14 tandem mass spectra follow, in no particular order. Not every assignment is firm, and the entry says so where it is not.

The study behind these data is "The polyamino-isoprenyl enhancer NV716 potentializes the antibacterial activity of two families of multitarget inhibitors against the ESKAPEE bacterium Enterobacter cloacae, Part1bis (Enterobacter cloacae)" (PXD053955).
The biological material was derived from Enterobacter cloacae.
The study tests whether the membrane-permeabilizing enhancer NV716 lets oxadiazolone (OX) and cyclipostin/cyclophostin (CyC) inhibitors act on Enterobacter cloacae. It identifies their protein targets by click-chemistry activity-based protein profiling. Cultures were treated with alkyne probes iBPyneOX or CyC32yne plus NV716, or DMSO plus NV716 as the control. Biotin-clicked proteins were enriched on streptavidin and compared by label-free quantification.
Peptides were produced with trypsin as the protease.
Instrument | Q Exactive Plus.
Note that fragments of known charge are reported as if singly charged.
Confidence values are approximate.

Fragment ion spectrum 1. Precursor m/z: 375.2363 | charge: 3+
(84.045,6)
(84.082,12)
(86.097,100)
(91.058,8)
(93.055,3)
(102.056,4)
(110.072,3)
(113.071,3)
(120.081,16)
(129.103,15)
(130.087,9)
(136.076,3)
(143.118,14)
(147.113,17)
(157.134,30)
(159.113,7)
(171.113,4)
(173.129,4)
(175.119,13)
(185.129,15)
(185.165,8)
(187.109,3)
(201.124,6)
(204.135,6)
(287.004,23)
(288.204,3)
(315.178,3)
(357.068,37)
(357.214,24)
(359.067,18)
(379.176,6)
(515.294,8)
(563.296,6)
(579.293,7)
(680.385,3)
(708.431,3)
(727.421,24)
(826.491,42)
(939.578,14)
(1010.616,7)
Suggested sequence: LAIVGRPNVGK (weak, 60%); or IAIVGRPNVGK (very weak, 35%)
Leucine and isoleucine cannot be told apart here.
Labelled peaks under the best match: immonium K-NH3 84.082, immonium L/I 86.097, y1-H2O 129.103, y1-NH3 130.087, y1 147.113, a2 157.134, b2 185.129, y2-NH3 187.109, y2 204.135, y7 727.421, y8 826.491, y9 939.578, y10 1010.616

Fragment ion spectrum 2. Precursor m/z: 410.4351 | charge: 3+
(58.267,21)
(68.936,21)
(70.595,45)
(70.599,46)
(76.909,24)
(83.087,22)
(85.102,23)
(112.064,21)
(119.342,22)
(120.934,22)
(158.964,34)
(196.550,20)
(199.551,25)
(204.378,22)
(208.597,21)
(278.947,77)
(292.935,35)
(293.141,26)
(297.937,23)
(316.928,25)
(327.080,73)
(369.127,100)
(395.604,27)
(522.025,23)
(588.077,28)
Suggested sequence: none found

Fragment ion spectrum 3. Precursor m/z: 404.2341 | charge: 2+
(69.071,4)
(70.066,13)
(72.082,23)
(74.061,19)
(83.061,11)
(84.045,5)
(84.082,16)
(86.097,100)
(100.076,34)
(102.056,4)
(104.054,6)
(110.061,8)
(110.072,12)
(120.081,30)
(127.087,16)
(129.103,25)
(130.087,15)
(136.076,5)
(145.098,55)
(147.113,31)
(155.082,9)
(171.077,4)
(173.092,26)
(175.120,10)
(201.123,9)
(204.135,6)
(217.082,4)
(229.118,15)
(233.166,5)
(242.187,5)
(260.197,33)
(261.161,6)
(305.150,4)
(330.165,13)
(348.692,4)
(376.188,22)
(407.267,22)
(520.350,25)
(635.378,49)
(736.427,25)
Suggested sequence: ATDLFLK (very strong, 98%)
Labelled peaks: immonium T 74.061, immonium K-NH3 84.082, immonium L/I 86.097, immonium F 120.081, y1-H2O 129.103, y1-NH3 130.087, a2 145.098, y1 147.113, b2-H2O 155.082, b2 173.092, DL-CO internal 201.123, TD internal 217.082, DL internal 229.118, LF-CO internal 233.166, y2-H2O 242.187, y2 260.197, LF internal 261.161, TDL internal 330.165, DLF internal 376.188, y3 407.267, y4 520.350, y5 635.378, y6 736.427

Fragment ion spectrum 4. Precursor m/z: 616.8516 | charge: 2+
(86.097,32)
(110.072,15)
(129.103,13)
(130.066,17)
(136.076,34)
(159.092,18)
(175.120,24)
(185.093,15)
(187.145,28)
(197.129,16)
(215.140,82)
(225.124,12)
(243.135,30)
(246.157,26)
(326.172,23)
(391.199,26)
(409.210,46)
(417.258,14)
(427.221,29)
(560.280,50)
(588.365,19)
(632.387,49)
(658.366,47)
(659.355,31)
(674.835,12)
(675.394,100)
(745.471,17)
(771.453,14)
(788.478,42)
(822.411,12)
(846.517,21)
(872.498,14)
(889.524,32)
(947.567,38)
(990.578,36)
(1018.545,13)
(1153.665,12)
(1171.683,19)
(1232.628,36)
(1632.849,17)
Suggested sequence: AAPFLGTLTVSR (weak, 45%)
Labelled peaks: immonium L/I 86.097, y1 175.120, b7 658.366, b8 771.453, y8 846.517, b9 872.498

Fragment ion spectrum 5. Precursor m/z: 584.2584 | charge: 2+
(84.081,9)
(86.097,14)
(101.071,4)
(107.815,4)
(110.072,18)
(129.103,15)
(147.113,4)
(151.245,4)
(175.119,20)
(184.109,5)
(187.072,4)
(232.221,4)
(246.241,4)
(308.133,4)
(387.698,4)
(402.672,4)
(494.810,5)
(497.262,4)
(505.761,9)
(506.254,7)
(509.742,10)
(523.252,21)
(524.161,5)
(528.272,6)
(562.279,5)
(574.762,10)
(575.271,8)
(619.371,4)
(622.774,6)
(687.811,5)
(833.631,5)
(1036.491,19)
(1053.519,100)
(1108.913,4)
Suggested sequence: no peptide assigned

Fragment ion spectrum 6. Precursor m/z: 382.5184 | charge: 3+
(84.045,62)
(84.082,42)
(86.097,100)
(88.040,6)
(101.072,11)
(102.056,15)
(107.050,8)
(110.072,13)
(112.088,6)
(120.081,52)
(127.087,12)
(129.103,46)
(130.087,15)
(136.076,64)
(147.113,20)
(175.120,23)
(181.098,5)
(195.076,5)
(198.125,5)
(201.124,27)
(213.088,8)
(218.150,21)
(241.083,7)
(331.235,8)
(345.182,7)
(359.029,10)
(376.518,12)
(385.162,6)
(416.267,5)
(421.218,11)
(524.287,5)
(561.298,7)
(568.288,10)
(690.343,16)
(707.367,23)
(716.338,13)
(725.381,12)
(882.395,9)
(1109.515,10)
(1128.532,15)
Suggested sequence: unidentified

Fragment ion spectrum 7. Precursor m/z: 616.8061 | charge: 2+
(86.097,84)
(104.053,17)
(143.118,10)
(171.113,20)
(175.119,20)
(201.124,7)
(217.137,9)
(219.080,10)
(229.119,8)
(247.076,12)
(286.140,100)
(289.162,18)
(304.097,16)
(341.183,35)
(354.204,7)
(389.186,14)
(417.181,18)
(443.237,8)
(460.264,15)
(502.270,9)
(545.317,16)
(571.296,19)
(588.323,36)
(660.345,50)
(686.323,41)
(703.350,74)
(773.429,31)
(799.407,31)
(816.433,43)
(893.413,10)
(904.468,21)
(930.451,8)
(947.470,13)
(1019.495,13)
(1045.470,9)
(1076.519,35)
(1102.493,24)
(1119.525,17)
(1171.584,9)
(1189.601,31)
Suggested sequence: MDIGAQTINNR (weak, 50%); or MDGIAQTINNR (very weak, 10%)
These differ by one swap of neighbours.
Labelled peaks under the best match: immonium L/I 86.097, immonium M 104.053, y1 175.119, a2 219.080, b2 247.076, DIG internal 286.140, y2 289.162, a4 389.186, b4 417.181, y7-NH3 799.407, y7 816.433

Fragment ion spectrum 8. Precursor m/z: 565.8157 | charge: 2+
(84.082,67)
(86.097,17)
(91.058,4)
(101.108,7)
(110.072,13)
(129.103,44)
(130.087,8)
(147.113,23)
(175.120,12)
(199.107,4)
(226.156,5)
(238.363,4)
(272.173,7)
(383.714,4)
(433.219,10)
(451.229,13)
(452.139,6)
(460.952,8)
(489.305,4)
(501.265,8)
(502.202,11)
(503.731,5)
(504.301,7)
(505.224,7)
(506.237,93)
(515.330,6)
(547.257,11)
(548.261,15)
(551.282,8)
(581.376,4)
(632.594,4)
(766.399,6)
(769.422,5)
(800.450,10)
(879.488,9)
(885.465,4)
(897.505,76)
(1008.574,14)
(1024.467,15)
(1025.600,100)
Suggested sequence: not identified

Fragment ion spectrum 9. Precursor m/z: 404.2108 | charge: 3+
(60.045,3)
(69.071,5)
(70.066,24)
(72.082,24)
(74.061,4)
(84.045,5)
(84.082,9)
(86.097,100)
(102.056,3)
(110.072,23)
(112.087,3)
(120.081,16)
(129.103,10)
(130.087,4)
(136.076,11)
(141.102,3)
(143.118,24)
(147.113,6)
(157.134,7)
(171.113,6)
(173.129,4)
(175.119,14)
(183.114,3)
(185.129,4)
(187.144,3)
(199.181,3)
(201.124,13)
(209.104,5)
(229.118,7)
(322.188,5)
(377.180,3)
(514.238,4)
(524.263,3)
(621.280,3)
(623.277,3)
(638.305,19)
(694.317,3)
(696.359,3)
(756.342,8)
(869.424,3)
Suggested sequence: TVTATVNYRW (moderate, 65%)
Labelled peaks: immonium V 72.082, a1 74.061, immonium R-NH3 112.087, immonium Y 136.076, a2 173.129, b2-H2O 183.114, b2 201.124, VNY internal 377.180, y3 524.263, y4-NH3 621.280, y4 638.305

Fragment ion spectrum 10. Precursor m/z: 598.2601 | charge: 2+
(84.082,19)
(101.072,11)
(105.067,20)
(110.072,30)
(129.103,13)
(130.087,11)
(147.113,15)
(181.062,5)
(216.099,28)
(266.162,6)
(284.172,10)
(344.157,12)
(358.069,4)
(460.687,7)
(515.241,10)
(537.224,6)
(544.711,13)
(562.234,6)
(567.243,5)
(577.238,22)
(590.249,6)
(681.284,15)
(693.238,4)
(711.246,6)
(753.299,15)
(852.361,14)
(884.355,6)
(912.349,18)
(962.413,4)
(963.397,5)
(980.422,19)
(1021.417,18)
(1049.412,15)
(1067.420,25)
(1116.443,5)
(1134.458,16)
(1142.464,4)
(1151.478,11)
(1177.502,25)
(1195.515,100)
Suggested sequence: no confident match

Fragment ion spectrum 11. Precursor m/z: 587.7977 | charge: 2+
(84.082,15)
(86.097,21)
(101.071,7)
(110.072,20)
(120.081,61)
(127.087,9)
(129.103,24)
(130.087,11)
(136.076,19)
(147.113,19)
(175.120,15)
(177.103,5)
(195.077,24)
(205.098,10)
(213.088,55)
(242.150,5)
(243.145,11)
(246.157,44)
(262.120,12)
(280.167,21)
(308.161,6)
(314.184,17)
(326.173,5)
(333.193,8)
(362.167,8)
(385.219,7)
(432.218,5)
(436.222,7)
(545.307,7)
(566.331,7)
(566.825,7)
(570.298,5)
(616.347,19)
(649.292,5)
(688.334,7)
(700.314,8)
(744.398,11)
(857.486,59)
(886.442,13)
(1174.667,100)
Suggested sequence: no peptide assigned

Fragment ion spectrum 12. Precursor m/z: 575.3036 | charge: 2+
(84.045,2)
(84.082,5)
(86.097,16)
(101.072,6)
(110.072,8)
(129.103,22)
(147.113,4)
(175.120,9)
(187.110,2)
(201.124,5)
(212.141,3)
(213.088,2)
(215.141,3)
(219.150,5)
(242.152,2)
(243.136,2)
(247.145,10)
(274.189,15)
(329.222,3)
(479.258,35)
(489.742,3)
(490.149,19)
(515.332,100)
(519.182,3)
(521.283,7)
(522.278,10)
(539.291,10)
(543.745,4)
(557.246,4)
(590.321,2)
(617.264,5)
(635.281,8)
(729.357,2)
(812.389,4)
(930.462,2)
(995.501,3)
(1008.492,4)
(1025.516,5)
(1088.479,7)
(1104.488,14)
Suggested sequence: unassigned

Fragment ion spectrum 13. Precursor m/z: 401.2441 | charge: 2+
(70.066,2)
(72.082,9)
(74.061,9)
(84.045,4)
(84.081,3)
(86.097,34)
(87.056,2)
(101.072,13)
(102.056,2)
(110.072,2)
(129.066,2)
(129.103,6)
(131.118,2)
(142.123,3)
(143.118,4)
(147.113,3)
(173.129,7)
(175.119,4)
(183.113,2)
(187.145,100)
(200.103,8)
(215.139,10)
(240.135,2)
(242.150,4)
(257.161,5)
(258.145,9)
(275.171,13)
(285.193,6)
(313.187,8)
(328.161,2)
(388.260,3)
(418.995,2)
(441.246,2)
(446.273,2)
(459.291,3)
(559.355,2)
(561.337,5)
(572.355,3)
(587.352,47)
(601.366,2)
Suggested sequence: TIGAAIQK (moderate, 80%)
Labelled peaks: a1 74.061, immonium Q-NH3 84.045, immonium K-NH3 84.081, immonium L/I 86.097, immonium Q 101.072, GA internal 129.066, y1-H2O 129.103, y1 147.113, a2 187.145, GAA internal 200.103, b2 215.139, IQ internal 242.150, y2-H2O 257.161, y2-NH3 258.145, y2 275.171, AIQ internal 313.187, y3 388.260, y4 459.291, y6 587.352

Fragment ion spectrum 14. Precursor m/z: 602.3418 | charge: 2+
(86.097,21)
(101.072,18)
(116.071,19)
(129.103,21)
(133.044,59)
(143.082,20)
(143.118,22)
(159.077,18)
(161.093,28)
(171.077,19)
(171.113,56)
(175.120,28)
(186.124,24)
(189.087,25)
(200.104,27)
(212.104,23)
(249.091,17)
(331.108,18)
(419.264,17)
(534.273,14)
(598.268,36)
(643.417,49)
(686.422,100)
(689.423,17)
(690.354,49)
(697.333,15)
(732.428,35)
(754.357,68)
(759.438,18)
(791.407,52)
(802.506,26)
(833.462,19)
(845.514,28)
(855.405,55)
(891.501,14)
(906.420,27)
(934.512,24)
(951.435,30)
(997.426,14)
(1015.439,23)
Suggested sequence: no reliable match